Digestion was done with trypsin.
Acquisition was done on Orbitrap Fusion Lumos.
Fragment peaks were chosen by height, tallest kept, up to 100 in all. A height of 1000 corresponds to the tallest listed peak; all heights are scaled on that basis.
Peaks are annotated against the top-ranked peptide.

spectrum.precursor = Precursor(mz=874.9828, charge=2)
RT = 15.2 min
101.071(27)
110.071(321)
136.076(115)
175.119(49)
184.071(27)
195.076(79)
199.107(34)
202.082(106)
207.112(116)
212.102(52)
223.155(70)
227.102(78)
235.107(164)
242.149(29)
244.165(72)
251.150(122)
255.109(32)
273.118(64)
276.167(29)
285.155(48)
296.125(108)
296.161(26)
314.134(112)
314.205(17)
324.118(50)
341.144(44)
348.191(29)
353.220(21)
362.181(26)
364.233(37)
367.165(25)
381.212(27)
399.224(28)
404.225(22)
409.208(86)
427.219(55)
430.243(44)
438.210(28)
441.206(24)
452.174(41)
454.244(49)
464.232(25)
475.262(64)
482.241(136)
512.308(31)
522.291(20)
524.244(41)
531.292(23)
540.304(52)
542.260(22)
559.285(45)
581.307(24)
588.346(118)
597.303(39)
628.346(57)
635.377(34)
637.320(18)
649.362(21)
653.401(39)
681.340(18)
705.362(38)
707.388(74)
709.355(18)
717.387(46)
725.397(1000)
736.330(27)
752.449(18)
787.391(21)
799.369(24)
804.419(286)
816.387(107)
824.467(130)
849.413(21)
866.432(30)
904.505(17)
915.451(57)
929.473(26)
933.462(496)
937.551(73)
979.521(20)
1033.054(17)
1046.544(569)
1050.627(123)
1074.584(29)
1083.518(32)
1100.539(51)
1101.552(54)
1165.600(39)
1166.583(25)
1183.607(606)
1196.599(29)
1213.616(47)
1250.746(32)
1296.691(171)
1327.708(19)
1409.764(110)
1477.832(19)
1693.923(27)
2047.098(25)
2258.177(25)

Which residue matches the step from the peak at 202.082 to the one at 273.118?
That is a gap of 71.036, so it matches alanine (A) (residue mass 71.037).

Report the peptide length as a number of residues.
Peptide length = 16 residues.

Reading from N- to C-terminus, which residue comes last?
Lysine (K)

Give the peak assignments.
244.17: y2 +PK, 430.24: y3 +W, 531.29: y4 +T, 628.35: y5 +P, 725.40: y6 +P, 824.47: y7 +V, 937.55: y8 +L, 1050.63: y9 +L, 1250.75: y11 +SI, 202.08: b2 +NS, 273.12: b3 +A, 707.39: y6-18, 184.07: b2-18, 255.11: b3-18, 296.13: internal PES-18, 296.16: internal PPT, 314.13: internal PES, 314.21: internal SIL, 427.22: internal PESI, 482.24: internal PPTW, 540.30: internal PESIL

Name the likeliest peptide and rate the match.
NSAPESILLVPPTWPK
Estimated confidence: 99%

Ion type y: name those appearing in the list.
y2, y3, y4, y5, y6, y7, y8, y9 and y11.